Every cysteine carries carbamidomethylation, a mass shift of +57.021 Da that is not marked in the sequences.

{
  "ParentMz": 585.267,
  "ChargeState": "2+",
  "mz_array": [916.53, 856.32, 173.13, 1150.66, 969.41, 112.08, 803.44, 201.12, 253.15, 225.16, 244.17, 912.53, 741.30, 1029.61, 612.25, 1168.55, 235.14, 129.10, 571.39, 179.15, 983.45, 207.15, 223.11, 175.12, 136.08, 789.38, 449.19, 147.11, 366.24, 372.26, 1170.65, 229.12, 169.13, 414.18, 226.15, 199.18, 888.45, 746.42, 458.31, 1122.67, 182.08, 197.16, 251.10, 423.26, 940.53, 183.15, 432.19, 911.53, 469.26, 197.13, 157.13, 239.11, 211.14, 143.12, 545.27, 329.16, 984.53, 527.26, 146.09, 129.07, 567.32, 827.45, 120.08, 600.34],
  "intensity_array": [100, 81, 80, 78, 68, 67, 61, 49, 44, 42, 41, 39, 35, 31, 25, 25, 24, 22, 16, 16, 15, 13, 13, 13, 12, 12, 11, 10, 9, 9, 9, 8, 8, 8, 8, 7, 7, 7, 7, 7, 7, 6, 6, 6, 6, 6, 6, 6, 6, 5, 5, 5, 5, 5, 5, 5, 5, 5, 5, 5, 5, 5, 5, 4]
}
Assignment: SLLDEYCNR (confidence 0.99)
Mods: only the fixed ones | Molecular formula: C48H76N14O18S | Cleavages seen: 6 of 8 | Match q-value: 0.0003 | Order taken from the database: S1-L2, C7-N8
Assignments: y1 at 175.12 | y3 at 449.19 | y4 at 612.25 | y5 at 741.30 | y6 at 856.32 | y7 at 969.41 | b2 at 201.12 | a2 at 173.13 | immonium Y at 136.08

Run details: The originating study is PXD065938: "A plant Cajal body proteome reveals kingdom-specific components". Organism(s): Nicotiana benthamiana. Sample conditions: material: leaf nuclear fractions and isolated Cajal bodies; extract: fluorescence-activated sorted nuclei and particles, crosslink reversed; method: label-free, Orbitrap Exploris 480, top20 HCD; pooled peak list. Proteolysis: trypsin. The software merged each recognised isotope cluster into one peak at charge 1.